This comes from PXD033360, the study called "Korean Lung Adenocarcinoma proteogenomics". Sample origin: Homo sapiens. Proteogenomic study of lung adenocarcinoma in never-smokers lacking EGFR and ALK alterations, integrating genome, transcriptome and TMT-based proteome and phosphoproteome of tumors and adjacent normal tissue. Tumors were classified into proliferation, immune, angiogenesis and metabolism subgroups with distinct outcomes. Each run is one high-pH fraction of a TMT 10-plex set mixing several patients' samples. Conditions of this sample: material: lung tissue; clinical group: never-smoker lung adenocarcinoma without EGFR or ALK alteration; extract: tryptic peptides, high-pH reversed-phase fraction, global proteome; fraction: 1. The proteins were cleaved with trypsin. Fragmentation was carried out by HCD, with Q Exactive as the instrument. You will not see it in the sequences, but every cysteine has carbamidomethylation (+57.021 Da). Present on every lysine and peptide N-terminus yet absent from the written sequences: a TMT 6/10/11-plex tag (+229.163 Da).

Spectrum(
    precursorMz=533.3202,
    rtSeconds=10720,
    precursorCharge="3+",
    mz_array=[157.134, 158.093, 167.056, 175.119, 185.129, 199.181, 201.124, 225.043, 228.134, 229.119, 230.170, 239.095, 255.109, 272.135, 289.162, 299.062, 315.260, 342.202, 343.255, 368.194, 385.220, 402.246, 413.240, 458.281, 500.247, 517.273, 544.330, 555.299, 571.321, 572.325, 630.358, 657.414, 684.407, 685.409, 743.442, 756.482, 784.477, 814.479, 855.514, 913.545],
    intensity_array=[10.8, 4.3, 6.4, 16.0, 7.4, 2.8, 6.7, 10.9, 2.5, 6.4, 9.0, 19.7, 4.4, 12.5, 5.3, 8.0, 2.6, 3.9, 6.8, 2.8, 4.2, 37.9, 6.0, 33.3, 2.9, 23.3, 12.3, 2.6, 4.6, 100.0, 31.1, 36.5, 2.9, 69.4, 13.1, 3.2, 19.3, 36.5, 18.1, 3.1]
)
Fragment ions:
* 175.119 = y1
* 289.162 = y2
* 402.246 = y3
* 517.273 = y4
* 630.358 = y5
* 743.442 = y6
* 814.479 = y7
* 913.545 = y8
* 343.255 = b1
* 458.281 = b2
* 572.325 = b3
* 685.409 = b4
* 784.477 = b5
* 855.514 = b6
* 158.093 = y1-NH3
* 272.135 = y2-NH3
* 385.220 = y3-NH3
* 500.247 = y4-NH3
* 555.299 = b3-NH3
* 315.260 = a1
* 544.330 = a3
* 657.414 = a4
* 756.482 = a5
* 157.134 = internal-AI-CO
* 185.129 = internal-AI
* 201.124 = internal-LD-CO
* 228.134 = internal-NL
* 229.119 = internal-LD
* 342.202 = internal-ILD
* 413.240 = internal-AILD
* 230.170 = whole tag
Best candidate: LDNLVAILDINR, very high
Modifications: only the fixed ones; Molecular formula: C68[13C]4H125N18[15N]O21; Theoretical neutral mass: 1596.9402 Da; Mass error: -0.9 ppm; Bond coverage: 11 of 11; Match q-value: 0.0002; Source protein: Transketolase (TKT, P29401); Protein positions: 175-186; Observed mass: 1596.939 Da